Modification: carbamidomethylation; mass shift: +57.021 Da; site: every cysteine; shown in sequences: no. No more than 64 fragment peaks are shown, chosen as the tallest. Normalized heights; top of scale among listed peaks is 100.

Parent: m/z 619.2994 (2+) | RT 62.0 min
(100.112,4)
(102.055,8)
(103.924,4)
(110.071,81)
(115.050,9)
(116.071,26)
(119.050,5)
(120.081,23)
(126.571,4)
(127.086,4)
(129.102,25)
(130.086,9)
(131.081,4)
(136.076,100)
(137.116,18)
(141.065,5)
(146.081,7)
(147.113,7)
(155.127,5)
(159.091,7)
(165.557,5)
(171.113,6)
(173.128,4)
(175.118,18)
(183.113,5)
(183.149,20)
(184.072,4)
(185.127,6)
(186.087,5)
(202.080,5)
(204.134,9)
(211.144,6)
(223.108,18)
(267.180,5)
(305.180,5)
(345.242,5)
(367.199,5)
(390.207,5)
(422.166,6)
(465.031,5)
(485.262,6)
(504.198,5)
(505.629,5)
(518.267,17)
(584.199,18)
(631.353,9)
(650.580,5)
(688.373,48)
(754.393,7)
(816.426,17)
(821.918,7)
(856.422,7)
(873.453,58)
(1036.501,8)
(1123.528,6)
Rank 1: [Carbamyl]-ASYGQGLQQSR [near certain, 99%]
Precursor error: -0.4 ppm
Bonds covered: 9 of 10
Source protein: Laminin subunit alpha-1 (LAMA1, P25391)
Protein's organism: Homo sapiens
Measured neutral mass: 1236.584 Da
Ion assignments: 115.050 b1, 136.076 imm Y, 171.113 internal GL, 175.118 y1, 184.072 b2-H2O, 186.087 internal GQ, 202.080 b2, 390.207 y3, 422.166 b4, 518.267 y4, 631.353 y5, 688.373 y6, 816.426 y7, 856.422 y8-NH3, 873.453 y8, 1036.501 y9, 1123.528 y10

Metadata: Origin (species): Homo sapiens. The peptides come from proteins digested with trypsin. Fragmentation used: HCD.